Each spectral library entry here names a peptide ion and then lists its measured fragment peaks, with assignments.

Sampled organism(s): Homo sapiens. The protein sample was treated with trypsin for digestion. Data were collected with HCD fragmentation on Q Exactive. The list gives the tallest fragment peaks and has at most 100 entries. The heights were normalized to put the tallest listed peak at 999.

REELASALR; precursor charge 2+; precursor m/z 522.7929
84.082 73
86.092 14
86.097 378 immonium L/I
91.058 53
101.071 18
102.055 15 immonium E
110.072 42
112.087 95 immonium R-NH3
115.087 50
116.071 37
120.081 18
129.102 108
130.086 19
140.082 16
147.112 43
149.023 17
149.045 33
156.113 40
157.108 127 y1-H2O
158.093 111 y1-NH3
158.964 66
167.055 93
168.056 50
169.052 37
173.055 15
173.129 14
175.119 614 y1
183.113 18
183.149 35
199.108 37
201.123 31
217.082 19
223.064 70
225.062 14
227.102 16
241.130 36
244.164 31
262.152 39
269.125 32 b2-NH3
270.145 19
271.176 112 y2-NH3
286.151 41 b2
299.062 119
300.062 183
301.059 238
303.059 19
334.672 18 b6-H2O(2+)
342.213 35 y3-NH3
346.972 33
356.146 27
360.028 16
361.027 35
362.027 39
370.189 49 b7-H2O(2+)
372.189 16
379.709 33
380.205 35
387.196 15 a3
392.210 32
394.207 18
398.167 13 b3-NH3
415.194 86 b3
417.035 33
418.035 67
418.991 18
446.272 14 y4
447.348 17
468.756 16
490.727 16
493.271 74
493.764 14
499.720 50
505.280 17
507.789 31
513.722 27
513.788 130 p-H2O(2+)
514.281 999 p-NH3(2+)
517.308 42 y5
528.278 36 b4
590.323 16
591.310 18
599.315 45 b5
630.395 131 y6
668.335 30 b6-H2O
686.346 89 b6
729.392 64 a7
740.364 56 b7-NH3
745.966 135
757.384 238 b7
759.435 121 y7
783.409 17
817.452 15
825.446 19
842.470 156 a8
846.436 14
853.447 16 b8-NH3
870.470 242 b8
888.478 181 y8
970.476 32
985.532 125
P(correct): 99%

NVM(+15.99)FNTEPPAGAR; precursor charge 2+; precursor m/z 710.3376
120.081 14 immonium F
129.103 12
141.103 17 int PA-CO
158.964 24
166.087 23
169.097 31 int PA
175.119 76 y1
183.113 12
186.124 260 a2
203.118 13
213.135 13
214.119 161 b2
230.084 12
246.155 16 y2
247.111 32 int VM(+15.99)
257.095 11
262.118 15 int FN
267.116 105 int M(+15.99)F-CO
269.161 27
275.106 53
279.146 15
280.129 12
284.664 13 y6(2+)
295.111 100 int M(+15.99)F
297.156 71 b3-CH4SO
303.177 49 y3
326.116 11
343.144 44 b3-H2O
344.124 25 b3-NH3
345.158 21
361.154 288 b3
374.215 15 y4
409.153 63 int M(+15.99)FN
412.215 13
421.712 22
422.170 24
422.687 62
447.731 16
471.268 72 y5
492.191 27
508.222 29 b4
508.290 15
510.203 22 int M(+15.99)FNT
542.302 14
550.315 18
551.295 46 y6-NH3
554.494 12
563.274 15
565.278 11
568.320 999 y6
571.785 27
594.776 14 y11-H2O(2+)
595.275 35 y11-NH3(2+)
605.011 12
621.233 20
622.263 15 b5
626.308 15
631.336 43
638.381 11
639.242 15
649.311 18
649.796 12
651.588 12
669.330 12
669.838 21
676.413 62
677.426 30
678.332 29
679.352 32 y7-H2O
688.273 13
692.327 16
697.363 154 y7
698.377 58
699.391 17
705.297 14 b6-H2O
706.291 14 b6-NH3
720.383 44
723.313 18 b6
742.345 11
776.416 12
780.404 24 y8-H2O
798.410 220 y8
817.323 11
834.350 13 b7-H2O
835.335 19 b7-NH3
852.352 11 b7
894.443 46 y9-H2O
895.427 65 y9-NH3
912.453 289 y9
966.375 14
1041.507 32 y10-H2O
1042.501 61 y10-NH3
1059.522 320 y10
1069.517 13
1070.494 12
1125.529 15
1142.561 84 y11-CH4SO
1189.541 19 y11-NH3
1206.556 89 y11
1208.547 14
P(correct): 99%

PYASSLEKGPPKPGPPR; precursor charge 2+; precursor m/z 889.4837
127.086 94 int GP-CO
129.102 35
155.081 70 int GP
158.964 122
167.056 61
225.043 34
233.128 181 a2
234.124 34
239.094 86
261.122 151 b2
299.062 117
332.161 178 b3
355.069 171
359.028 297
369.223 74 y3
401.183 61 b4-H2O
419.191 113 b4
429.089 83
447.346 78
503.225 61
506.228 33 b5
506.307 60
523.299 999 y5
528.293 58
550.272 73
591.310 60 a6
601.300 86 b6-H2O
608.857 33
619.306 35 b6
630.581 42
644.013 87
648.969 78
653.457 42
669.429 33
680.396 71 y13(2+)
693.024 35
693.193 75
698.313 87
723.910 181 y14(2+)
732.984 82
734.290 32
736.015 109
740.263 33
742.640 69
746.968 159
751.546 81
756.672 45
759.426 323 y15(2+)
766.617 35
778.585 63
790.907 31
801.701 59
810.564 129
812.438 31
812.610 32
812.945 65
816.435 162
820.566 40
820.760 111
825.433 85
827.504 61
836.429 36
839.659 98
839.832 47
840.955 121 y16(2+)
845.508 166 y8
845.951 33
848.389 58
854.642 31
856.628 33
859.705 33
859.862 34
876.444 115 b8
880.477 311 p-H2O(2+)
880.977 410 p-NH3(2+)
886.741 36
897.765 81
899.798 31
902.518 269 y9
928.958 32
932.051 35
933.470 93 b9
942.130 61
945.536 110
946.451 77
949.683 96
1030.614 89 y10
1087.971 44
1109.566 73 b11-H2O
1112.657 68
1159.659 365 y11
1255.669 414 b12
1257.691 33
1272.741 115 y12
1359.776 129 y13
1446.797 96 y14
1447.822 59
1517.838 60 y15
1526.832 37
1623.902 108
P(correct): 99%